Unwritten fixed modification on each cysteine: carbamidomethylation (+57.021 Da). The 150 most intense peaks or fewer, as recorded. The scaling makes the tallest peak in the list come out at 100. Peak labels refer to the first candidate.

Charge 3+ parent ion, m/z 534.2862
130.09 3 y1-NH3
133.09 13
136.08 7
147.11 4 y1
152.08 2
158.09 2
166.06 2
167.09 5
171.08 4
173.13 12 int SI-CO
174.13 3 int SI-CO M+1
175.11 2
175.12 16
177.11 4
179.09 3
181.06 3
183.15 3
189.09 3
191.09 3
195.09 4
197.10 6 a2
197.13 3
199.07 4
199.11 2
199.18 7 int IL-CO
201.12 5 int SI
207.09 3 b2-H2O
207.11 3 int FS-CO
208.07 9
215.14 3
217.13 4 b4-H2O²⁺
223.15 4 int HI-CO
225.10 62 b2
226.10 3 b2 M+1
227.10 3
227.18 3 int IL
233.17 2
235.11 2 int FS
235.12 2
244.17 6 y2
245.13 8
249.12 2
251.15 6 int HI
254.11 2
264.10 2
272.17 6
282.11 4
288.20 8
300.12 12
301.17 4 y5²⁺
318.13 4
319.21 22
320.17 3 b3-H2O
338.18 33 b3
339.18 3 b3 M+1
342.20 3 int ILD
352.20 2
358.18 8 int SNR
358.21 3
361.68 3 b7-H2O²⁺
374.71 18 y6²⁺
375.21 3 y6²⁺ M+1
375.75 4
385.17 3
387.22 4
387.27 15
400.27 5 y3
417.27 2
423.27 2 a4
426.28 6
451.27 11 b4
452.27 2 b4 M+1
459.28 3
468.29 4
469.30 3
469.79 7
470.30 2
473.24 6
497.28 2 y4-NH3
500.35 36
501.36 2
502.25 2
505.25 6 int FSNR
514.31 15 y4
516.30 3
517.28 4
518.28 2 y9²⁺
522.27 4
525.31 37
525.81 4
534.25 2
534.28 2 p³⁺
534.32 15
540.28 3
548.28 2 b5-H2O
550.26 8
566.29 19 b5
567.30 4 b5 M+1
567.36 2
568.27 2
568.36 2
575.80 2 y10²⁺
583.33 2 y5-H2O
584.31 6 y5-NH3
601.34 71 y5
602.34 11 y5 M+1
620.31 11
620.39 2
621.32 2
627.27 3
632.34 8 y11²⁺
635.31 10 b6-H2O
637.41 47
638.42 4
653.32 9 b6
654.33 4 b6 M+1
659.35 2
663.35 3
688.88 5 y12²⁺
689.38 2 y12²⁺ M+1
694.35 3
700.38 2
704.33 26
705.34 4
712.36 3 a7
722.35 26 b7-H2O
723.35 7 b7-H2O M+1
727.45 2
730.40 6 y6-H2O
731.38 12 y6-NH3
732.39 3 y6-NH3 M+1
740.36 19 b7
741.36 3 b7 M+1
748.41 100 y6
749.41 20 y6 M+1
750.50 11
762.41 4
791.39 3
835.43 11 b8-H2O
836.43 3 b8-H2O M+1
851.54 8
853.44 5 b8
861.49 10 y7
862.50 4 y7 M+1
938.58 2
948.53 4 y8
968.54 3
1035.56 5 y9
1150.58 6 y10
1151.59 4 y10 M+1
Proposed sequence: SHILDSSIFSNRPK
Match probability: 99%
Other possibilities: none
Mods: none; Formula: C70H113N21O22; Calculated mass: 1599.8369 Da; Mass error: -0.1 ppm; Share of listed intensity explained: 57%; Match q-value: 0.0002; Protein: Transmembrane protein 132B (Tmem132b, F7BAB2); Residues: 125-138; Protein's organism: Mus musculus; Measured neutral mass: 1599.837 Da; Order not fixed by the main ion series: S1-H2

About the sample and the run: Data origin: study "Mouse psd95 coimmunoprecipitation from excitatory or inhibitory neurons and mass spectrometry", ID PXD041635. Origin (species): Mus musculus. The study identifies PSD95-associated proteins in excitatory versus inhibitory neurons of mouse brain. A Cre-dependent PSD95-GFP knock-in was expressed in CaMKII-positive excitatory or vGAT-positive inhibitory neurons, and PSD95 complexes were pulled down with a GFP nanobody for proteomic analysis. Recorded for this sample: genotype: PSD95-GFP knock-in, Cre in CaMKII excitatory neurons; neuron type: excitatory; extract: GFP nanobody pull-down of PSD95 complexes. Cleaved with trypsin. Precursors were fragmented using HCD; instrument: LTQ.